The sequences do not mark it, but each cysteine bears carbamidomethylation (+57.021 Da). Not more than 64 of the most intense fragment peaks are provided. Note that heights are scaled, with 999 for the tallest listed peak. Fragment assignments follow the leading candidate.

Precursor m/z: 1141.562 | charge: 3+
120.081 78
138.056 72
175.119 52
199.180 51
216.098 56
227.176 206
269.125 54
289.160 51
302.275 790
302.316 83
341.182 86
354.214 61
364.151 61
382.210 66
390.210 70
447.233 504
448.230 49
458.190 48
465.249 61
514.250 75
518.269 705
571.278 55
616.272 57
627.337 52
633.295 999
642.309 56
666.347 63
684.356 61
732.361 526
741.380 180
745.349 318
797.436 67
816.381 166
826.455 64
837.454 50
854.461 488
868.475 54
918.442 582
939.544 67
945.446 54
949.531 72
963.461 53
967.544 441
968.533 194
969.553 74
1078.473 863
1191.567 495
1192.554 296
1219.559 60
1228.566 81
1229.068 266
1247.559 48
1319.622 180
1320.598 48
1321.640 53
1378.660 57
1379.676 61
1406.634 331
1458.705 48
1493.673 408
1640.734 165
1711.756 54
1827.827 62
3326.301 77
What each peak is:
* 633.295 = y6
* 1078.473 = y9
* 518.269 = y5
* 918.442 = y8
* 732.361 = y7
* 447.233 = y4
* 1191.567 = y10
* 854.461 = b8
* 967.544 = b9
* 1493.673 = y13
* 1406.634 = y12
* 227.176 = b2
* 1319.622 = y11
* 1640.734 = y14
* 1228.566 = y22(2+)
* 120.081 = F immonium
* 949.531 = b9-H2O
* 390.210 = y3
* 797.436 = b7
* 382.210 = int(GLPN)
* 666.347 = b6-H2O
* 364.151 = int(TFD)
* 684.356 = b6
* 1219.559 = y22-H2O(2+)
* 616.272 = y6-NH3
* 216.098 = int(SQ)
* 1711.756 = y15
* 269.125 = int(PNG)
* 175.119 = y1
* 199.180 = a2
* 289.160 = y2
* 458.190 = int(VQDD)
What it could be: {"ILVQDDLGLPNGLTFDAFSSQLCWVDAGTNR": "99%"}
Modifications: only the fixed ones | Explained intensity: 68% | Bonds covered: 20 of 30 | Protein: Nidogen-1 (NID1, P14543) | Location: 1102-1132 | Measured neutral mass: 3421.664 Da | Residues whose order the peaks leave open: V3-D6, P10-D16

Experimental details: The biological source of the sample is Homo sapiens. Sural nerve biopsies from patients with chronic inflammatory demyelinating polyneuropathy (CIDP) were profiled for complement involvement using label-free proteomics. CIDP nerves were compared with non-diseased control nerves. Sample conditions: material: sural nerve. Enzymatic digestion was performed using trypsin. MS instrument: Q Exactive HF | fragmentation: HCD.